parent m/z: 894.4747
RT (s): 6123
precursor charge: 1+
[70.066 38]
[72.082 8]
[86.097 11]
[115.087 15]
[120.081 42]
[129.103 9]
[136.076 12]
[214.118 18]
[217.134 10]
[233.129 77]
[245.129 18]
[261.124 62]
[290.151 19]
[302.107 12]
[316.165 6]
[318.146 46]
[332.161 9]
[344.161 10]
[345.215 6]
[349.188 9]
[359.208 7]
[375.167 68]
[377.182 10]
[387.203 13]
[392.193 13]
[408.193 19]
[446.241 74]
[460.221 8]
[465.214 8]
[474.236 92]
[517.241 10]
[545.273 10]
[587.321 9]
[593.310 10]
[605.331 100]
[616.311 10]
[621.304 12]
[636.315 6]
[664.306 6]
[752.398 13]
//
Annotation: 70.066 is P immonium; 72.082 is V immonium; 86.097 is L/I immonium; 115.087 is a2; 120.081 is F immonium; 136.076 is Y immonium; 214.118 is internal GGV; 290.151 is b3; 316.165 is internal AFP; 318.146 is internal PYG; 345.215 is y4; 359.208 is a4; 375.167 is internal PYGG; 377.182 is internal YGGV; 387.203 is b4; 408.193 is internal FPY; 465.214 is internal FPYG; 474.236 is internal PYGGV; 605.331 is y6; 636.315 is a7; 664.306 is b7; 752.398 is y7
Candidate: AAFPYGGVL
Assignment confidence: very high
Calculated monoisotopic mass: 893.4647 Da; Precursor error: +3.0 ppm; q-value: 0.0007; Protein match: E3 ubiquitin-protein ligase RFWD3 (RFWD3, Q6PCD5); Protein's organism: Homo sapiens; Neutral mass: 893.467 Da

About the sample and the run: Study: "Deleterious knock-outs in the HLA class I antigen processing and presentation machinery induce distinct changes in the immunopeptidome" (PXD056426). Material from Homo sapiens was analysed. Recorded for this sample: strain: HAP1; material: cultured cells; extract: HLA class I immunopeptides (W6/32 immunoprecipitation). The experiment did not involve protease digestion of the sample. Acquisition details: instrument Q Exactive HF, fragmentation HCD.